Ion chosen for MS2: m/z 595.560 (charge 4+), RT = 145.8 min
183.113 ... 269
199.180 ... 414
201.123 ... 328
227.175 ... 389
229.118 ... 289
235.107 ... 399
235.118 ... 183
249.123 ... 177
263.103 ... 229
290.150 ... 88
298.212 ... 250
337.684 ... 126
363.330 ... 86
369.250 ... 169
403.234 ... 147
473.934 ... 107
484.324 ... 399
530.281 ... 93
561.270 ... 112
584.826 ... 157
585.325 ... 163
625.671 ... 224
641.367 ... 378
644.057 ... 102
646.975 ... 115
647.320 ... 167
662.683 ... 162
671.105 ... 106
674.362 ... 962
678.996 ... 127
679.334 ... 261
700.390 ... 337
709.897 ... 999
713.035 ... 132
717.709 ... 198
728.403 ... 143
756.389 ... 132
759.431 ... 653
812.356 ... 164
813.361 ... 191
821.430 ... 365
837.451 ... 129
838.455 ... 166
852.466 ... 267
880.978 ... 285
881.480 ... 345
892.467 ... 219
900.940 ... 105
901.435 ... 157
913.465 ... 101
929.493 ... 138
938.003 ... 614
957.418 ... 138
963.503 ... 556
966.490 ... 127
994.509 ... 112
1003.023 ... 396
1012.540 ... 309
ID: LDFENGWVHLRPSNTEPIVR (99%)
Mods: none; Chemical formula: C107H163N31O31; Calculated mass: 2378.2131 Da; Share of listed intensity explained: 39%; Bond coverage: 10 of 19; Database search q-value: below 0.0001; From protein: Phosphoglucomutase/phosphomannomutase family protein (CT0260, Q8KFR2); Precursor neutral mass: 2378.211 Da; Residues whose order the peaks leave open: L1-D2, F3-E4, P12-E16, P17-R20
Peak labels: 201.12 -> a2; 229.12 -> b2; 484.32 -> y4; 584.83 -> y10^2+; 585.33 -> y10^2+ M+1; 625.67 -> y16^3+; 641.37 -> y11^2+; 709.90 -> y12^2+; 717.71 -> y18^3+; 759.43 -> y13^2+; 852.47 -> y14^2+; 880.98 -> y15^2+; 881.48 -> y15^2+ M+1; 929.49 -> y16-NH3^2+; 938.00 -> y16^2+; 1012.54 -> y9
Probably co-isolated: LLAAFPPFASR (2+), giving 227.18 -> b2; 298.21 -> b3; 369.25 -> b4; 674.36 -> y6; 821.43 -> y7; 892.47 -> y8; 963.50 -> y9

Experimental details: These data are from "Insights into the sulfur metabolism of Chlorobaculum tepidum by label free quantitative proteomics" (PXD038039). In terms of species, the sample is from Chlorobaculum tepidum TLS. Sample details: material: whole cell lysate; time: 40 hours post incubation. The proteins were cleaved with trypsin. The experiment used HCD for fragmentation.